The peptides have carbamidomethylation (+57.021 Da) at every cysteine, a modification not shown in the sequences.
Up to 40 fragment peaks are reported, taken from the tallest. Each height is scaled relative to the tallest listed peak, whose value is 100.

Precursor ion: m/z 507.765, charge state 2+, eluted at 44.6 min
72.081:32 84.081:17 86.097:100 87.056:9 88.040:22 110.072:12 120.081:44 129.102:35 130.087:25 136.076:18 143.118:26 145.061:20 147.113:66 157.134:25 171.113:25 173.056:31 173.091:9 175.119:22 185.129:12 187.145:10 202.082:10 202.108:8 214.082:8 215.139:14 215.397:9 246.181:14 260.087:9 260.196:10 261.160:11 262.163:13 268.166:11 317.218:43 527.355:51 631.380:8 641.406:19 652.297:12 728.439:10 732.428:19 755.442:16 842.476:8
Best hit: DGSNNPLGIK (confidence 99%)
Calculated mass: 1013.5142 Da
Matched intensity: 64%
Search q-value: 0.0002
Protein match: Cytochrome b (cob, E6ZES8)
Observed mass: 1013.515 Da
Ion assignments: 84.081 [immonium K-NH3], 86.097 [immonium L/I], 87.056 [immonium N], 88.040 [a1], 129.102 [y1-H2O], 130.087 [y1-NH3], 143.118 [internal-LG-CO], 145.061 [a2], 147.113 [y1], 171.113 [internal-LG], 173.056 [b2], 202.082 [internal-SN], 260.087 [b3], 260.196 [y2], 268.166 [internal-PLG], 317.218 [y3], 527.355 [y5], 641.406 [y6], 755.442 [y7], 842.476 [y8]

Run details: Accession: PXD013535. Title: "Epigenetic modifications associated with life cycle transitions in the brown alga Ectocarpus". Taxonomy: Ectocarpus siliculosus. Experimental condition: strain: Ec32; material: histones from isolated nuclei; extract: acid-extracted histones, SDS-PAGE gel band, protease digest. Proteolytic enzyme: trypsin. The instrument was Q Exactive HF-X, and the fragmentation method was HCD.